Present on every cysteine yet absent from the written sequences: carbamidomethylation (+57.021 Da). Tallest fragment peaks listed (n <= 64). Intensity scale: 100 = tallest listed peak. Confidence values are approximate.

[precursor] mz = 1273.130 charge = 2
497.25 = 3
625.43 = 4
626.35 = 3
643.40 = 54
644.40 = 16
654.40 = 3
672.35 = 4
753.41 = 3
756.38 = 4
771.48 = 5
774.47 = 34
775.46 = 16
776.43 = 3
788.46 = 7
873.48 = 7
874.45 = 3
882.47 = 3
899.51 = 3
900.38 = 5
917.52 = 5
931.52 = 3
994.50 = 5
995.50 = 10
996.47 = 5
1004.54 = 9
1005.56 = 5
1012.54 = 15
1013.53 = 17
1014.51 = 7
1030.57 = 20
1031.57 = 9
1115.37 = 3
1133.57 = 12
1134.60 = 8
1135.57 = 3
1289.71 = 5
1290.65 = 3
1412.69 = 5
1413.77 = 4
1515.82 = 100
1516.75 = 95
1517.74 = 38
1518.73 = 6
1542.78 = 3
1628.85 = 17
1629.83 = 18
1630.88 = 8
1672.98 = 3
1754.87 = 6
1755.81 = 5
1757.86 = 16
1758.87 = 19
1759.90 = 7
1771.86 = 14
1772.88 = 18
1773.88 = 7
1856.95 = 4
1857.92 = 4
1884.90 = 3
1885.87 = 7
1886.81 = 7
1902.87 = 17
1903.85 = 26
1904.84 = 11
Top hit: TTDVTGNVELPEGVEMVMPGDNIK
Reliability: very likely
Modified residues: none
Elemental formula: C107H177N27O40S2
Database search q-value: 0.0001
Measured neutral mass: 2544.245 Da
Peak identities: 1515.82 [y14], 1516.75 [y14 isotope], 643.40 [y6], 774.47 [y7], 1030.57 [b10], 1758.87 [y16 isotope], 1629.83 [y15 isotope], 1772.88 [b17 isotope], 1628.85 [y15], 1902.87 [b18], 1013.53 [b10-NH3], 1757.86 [y16], 644.40 [y6 isotope], 775.46 [y7 isotope], 1012.54 [b10-H2O], 1771.86 [b17], 1133.57 [y10], 1031.57 [b10 isotope], 1004.54 [y9], 1134.60 [y10 isotope], 1885.87 [b18-NH3], 1886.81 [b18-NH3 isotope], 788.46 [b8], 873.48 [y8], 1754.87 [b17-NH3], 771.48 [b8-NH3], 1755.81 [b17-NH3 isotope], 917.52 [b9], 900.38 [b9-NH3], 1005.56 [y9 isotope], 1289.71 [y12], 1412.69 [b14], 1413.77 [b14 isotope], 1857.92 [y17 isotope], 672.35 [b7-NH3], 756.38 [y7-H2O], 625.43 [y6-H2O], 1856.95 [y17], 1884.90 [b18-H2O], 874.45 [y8 isotope], 899.51 [b9-H2O], 1290.65 [y12 isotope]

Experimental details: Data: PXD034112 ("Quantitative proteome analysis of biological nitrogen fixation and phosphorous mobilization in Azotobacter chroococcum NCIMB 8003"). Sample details: organism: Azotobacter chroococcum; strain: NCIMB 8003; material: cells. The digest was prepared with trypsin. Fragmentation: CID; instrument: Orbitrap Fusion. Fragment masses are of low resolution, good to about 0.5 m/z.